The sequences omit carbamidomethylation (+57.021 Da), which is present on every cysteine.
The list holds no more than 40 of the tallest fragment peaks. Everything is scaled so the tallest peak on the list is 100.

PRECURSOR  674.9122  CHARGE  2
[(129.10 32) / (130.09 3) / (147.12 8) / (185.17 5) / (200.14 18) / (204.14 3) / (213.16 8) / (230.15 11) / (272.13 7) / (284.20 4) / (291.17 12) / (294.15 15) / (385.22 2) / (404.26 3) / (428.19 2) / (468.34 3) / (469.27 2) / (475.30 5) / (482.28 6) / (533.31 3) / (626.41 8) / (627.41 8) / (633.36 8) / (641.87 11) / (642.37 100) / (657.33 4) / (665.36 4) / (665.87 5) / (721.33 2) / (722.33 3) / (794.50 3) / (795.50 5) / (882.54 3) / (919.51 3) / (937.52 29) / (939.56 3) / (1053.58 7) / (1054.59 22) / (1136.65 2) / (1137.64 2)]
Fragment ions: 129.10 is y1-H2O | 130.09 is y1-NH3 | 147.12 is y1 | 185.17 is a2 | 213.16 is b2 | 230.15 is y2-H2O | 284.20 is b3 | 469.27 is y9 2+ | 482.28 is y4 | 533.31 is y10 2+ | 919.51 is y9-H2O | 937.52 is y9 | 1136.65 is y11
Candidate: VIAKPGSITPHTK [about even] or VLAKPGSITPHTK [about even]

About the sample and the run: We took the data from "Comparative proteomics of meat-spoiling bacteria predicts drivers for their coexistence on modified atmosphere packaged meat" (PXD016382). The sample: material: bacterial cells; medium: meat simulation medium; time: exponential growth phase. The protease here was trypsin. MS2 spectra: HCD, acquired on Q Exactive HF-X.